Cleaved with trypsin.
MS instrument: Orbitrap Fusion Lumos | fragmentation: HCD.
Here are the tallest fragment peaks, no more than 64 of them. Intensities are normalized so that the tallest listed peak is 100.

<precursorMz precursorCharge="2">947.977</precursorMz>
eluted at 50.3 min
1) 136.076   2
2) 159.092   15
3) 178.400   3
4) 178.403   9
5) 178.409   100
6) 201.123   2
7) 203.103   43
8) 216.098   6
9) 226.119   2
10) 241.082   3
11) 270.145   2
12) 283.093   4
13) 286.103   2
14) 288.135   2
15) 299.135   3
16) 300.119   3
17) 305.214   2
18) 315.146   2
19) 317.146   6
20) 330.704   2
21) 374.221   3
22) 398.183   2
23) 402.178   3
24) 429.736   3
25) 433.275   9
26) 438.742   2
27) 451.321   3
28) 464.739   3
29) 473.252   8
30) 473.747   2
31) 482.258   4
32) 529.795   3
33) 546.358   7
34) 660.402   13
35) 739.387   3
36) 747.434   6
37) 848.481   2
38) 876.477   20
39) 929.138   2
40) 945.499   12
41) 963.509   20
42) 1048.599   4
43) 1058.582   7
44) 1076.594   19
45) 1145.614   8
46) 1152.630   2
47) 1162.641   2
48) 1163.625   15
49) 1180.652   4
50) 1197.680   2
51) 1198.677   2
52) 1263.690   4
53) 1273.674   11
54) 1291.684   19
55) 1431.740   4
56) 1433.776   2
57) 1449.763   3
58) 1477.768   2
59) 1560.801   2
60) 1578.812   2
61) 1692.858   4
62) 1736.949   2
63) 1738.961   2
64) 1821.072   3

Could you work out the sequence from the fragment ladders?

The precursor sits at m/z 947.977 with charge 2+, so the neutral mass is 1893.939 Da.

Beginning at a proton (1.007), read the b ions from the N-terminus:
b1 433.275: +432.268 = Q with the terminal +304.21
b2 546.358: +113.083 = L/I
b3 660.402: +114.044 = N
b4 747.434: +87.032 = S
b5 876.477: +129.043 = E
b6 963.509: +87.032 = S
b7 1076.594: +113.085 = L/I
b8 1163.625: +87.031 = S
b9 1291.684: +128.059 = Q
b10 1477.768: +186.084 = W
b11 1578.812: +101.044 = T
b12 1692.858: +114.046 = N
Last b ion to MH+ minus water: 184.08 = possibly P + S (order not shown)

Putting the steps together: (tmtpro)-QLNSESLSQWTN<gap 184.08>. This is not a full sequence. Each L may be isoleucine.

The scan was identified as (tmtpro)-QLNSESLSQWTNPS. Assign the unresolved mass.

184.08 Da is PS, whose residues add up to 184.085.
The peptide's calculated mass is 1893.939 Da.

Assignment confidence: 99%
Interpreted peaks: 203.10 -> y2, 963.51 -> b6, 876.48 -> b5, 1291.68 -> b9, 1076.59 -> b7, 159.09 -> imm. W, 1163.63 -> b8, 660.40 -> b3, 945.50 -> b6-H2O, 1273.67 -> b9-H2O, 433.28 -> b1, 1145.61 -> b8-H2O, 1058.58 -> b7-H2O, 546.36 -> b2, 216.10 -> internal SQ, 747.43 -> b4, 317.15 -> y3, 1048.60 -> a7, 1263.69 -> a9, 1692.86 -> b12, 299.14 -> y3-H2O, 402.18 -> internal SQW, 300.12 -> y3-NH3, 1449.76 -> a10, 1477.77 -> b10, 288.14 -> internal WT, 1560.80 -> b11-H2O, 305.21 -> cleaved tag, 1578.81 -> b11, 848.48 -> a5, 201.12 -> internal SL, 315.15 -> internal QW